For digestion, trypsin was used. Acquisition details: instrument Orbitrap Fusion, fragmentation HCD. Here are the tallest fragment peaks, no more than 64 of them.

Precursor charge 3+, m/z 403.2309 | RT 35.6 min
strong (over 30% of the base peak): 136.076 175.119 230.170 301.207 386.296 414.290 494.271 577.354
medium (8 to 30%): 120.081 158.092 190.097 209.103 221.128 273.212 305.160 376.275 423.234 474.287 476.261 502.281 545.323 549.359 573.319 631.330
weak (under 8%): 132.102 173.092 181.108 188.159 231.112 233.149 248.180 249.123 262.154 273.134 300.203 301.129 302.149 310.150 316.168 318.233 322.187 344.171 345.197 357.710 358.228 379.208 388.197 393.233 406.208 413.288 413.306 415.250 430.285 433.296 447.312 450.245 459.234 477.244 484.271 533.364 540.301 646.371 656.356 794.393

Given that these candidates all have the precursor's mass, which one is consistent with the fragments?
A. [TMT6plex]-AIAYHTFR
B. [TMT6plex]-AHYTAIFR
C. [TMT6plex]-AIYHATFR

[TMT6plex]-AIYHATFR (C). Matches (b and y ions) = 7 for A, 3 for B and 12 for C.

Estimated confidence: very strong
Peaks accounted for: 120.081 F immonium, 136.076 Y immonium, 158.092 y1-NH3, 173.092 internal AT, 175.119 y1, 181.108 internal HA-CO, 209.103 internal HA, 221.128 internal TF-CO, 230.170 intact tag, 231.112 internal TF-H2O, 249.123 internal TF, 273.134 internal YH-CO, 273.212 a1, 301.129 internal YH, 301.207 b1, 305.160 y2-NH3, 310.150 internal HAT, 316.168 y5^2, 322.187 y2, 357.710 b4^2, 386.296 a2, 393.233 b5^2, 406.208 y3-NH3, 414.290 b2, 423.234 y3, 476.261 y4-H2O, 477.244 y4-NH3, 494.271 y4, 549.359 a3, 577.354 b3, 631.330 y5, 794.393 y6